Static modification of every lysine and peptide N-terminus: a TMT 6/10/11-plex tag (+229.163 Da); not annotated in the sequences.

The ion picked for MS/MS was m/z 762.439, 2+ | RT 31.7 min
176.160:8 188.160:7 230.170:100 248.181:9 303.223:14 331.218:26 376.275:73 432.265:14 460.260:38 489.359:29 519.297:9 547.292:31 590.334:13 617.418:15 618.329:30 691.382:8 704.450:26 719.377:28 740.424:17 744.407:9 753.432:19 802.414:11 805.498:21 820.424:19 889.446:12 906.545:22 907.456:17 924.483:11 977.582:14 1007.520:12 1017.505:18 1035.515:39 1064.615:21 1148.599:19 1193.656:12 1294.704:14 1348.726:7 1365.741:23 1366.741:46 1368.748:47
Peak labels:
- 376.28: y(1)
- 489.36: y(2)
- 617.42: y(3)
- 704.45: y(4)
- 805.50: y(5)
- 906.55: y(6)
- 977.58: y(7)
- 1064.62: y(8)
- 1193.66: y(9)
- 331.22: b(1)
- 460.26: b(2)
- 547.29: b(3)
- 618.33: b(4)
- 719.38: b(5)
- 820.42: b(6)
- 907.46: b(7)
- 1035.52: b(8)
- 1148.60: b(9)
- 802.41: b(6)-H2O
- 889.45: b(7)-H2O
- 1017.51: b(8)-H2O
- 303.22: a(1)
- 432.27: a(2)
- 519.30: a(3)
- 590.33: a(4)
- 691.38: a(5)
- 1007.52: a(8)
- 753.43: parent-H2O^2+
- 230.17: cleaved tag
Proposed peptide: TESATTSQIK (very high, 99%)
Modified residues: only the fixed ones
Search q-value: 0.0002
Neutral mass: 1522.863 Da
Order not fixed by the main ion series: none

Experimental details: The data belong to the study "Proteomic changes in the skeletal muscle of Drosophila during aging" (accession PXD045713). Sample source (organism): Drosophila melanogaster. Digestion: trypsin. Acquisition details: instrument Orbitrap Fusion, fragmentation HCD.